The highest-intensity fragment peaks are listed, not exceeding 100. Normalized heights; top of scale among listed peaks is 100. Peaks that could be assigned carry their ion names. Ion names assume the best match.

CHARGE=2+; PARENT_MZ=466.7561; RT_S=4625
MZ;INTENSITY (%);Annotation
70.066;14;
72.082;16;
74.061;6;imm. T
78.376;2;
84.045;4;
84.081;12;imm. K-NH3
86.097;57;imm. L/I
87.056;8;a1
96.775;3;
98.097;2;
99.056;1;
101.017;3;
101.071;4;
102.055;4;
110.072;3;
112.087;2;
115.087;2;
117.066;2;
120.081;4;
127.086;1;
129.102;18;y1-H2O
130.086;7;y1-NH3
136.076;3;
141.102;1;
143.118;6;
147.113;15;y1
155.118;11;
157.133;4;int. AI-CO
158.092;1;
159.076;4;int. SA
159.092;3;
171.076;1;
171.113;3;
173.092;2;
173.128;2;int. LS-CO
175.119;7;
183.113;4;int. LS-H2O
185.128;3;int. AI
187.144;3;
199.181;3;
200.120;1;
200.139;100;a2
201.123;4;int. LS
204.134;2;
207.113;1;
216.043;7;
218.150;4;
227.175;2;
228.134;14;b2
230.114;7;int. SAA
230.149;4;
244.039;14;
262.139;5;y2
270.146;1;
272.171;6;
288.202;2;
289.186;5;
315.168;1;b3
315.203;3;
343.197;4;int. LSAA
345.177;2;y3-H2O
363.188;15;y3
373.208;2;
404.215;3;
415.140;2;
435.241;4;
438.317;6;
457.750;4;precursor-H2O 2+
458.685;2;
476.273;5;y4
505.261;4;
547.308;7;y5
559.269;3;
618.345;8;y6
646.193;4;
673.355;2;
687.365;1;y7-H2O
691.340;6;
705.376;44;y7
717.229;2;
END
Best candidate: [Carbamidomethyl]-GLSAAITDK
Posterior probability: 0.65

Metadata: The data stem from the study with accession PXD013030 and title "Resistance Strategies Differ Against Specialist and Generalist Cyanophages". Recorded for this sample: organism: Synechococcus; treatment: cyanophage infection. The peptides come from proteins digested with trypsin. Fragmentation: HCD; instrument: Q Exactive.